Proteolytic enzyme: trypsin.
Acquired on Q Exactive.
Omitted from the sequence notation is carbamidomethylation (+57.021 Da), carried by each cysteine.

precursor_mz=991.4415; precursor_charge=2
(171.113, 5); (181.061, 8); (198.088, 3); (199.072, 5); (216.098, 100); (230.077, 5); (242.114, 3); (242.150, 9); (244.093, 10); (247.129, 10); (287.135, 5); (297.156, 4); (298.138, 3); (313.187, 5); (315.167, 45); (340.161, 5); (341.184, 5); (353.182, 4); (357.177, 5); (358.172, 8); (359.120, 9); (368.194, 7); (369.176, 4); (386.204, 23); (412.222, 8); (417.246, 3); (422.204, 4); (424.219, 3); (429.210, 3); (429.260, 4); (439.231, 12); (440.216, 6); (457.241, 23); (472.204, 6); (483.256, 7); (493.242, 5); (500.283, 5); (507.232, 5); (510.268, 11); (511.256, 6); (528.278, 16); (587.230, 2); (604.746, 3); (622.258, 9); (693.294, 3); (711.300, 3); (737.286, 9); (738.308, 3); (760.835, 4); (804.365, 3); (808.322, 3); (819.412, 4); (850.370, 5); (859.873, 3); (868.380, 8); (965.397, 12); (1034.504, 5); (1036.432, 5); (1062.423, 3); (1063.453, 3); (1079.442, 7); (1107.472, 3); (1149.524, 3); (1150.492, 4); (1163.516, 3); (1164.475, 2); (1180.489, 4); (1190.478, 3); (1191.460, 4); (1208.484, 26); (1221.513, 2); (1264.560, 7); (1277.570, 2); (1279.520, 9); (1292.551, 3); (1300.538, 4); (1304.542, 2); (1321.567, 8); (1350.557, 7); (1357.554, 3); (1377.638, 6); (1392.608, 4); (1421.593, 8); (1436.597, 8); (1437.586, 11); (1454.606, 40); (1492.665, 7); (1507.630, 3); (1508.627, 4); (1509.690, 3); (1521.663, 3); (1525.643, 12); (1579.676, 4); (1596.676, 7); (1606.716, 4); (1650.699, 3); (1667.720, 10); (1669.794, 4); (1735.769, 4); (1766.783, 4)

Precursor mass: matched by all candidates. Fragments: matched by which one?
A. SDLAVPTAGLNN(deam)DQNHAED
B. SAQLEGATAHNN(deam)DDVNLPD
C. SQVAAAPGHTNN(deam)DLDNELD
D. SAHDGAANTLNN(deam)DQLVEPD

C = SQVAAAPGHTNN(deam)DLDNELD. Totals of matched b and y ions: 0 for A, 1 for B, 23 for C and 0 for D.

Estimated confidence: 95%
Not ruled out: SQVAAAPGHTN(deam)NDLDNELD, probability 5%
Fragment ions (first sequence): 171.113 is int VA | 198.088 is b2-H2O | 199.072 is b2-NH3 | 216.098 is b2 | 230.077 is int NN(deam) | 242.150 is int VAA | 244.093 is int NE | 247.129 is y2 | 297.156 is b3-H2O | 298.138 is b3-NH3 | 313.187 is int VAAA | 315.167 is b3 | 357.177 is int NEL | 359.120 is int DNE | 368.194 is b4-H2O | 369.176 is b4-NH3 | 386.204 is b4 | 439.231 is b5-H2O | 440.216 is b5-NH3 | 457.241 is b5 | 472.204 is y4-H2O | 500.283 is a6 | 507.232 is int PGHTN | 510.268 is b6-H2O | 511.256 is b6-NH3 | 528.278 is b6 | 587.230 is y5-H2O | 622.258 is int PGHTNN(deam) | 819.412 is b9 | 859.873 is b17-NH3++ | 868.380 is b17++ | 1034.504 is b11 | 1062.423 is y9 | 1149.524 is b12 | 1264.560 is b13 | 1300.538 is y11 | 1357.554 is y12 | 1377.638 is b14 | 1436.597 is y13-H2O | 1437.586 is y13-NH3 | 1454.606 is y13 | 1492.665 is b15 | 1507.630 is y14-H2O | 1508.627 is y14-NH3 | 1525.643 is y14 | 1596.676 is y15 | 1606.716 is b16 | 1650.699 is y16-NH3 | 1667.720 is y16 | 1735.769 is b17 | 1766.783 is y17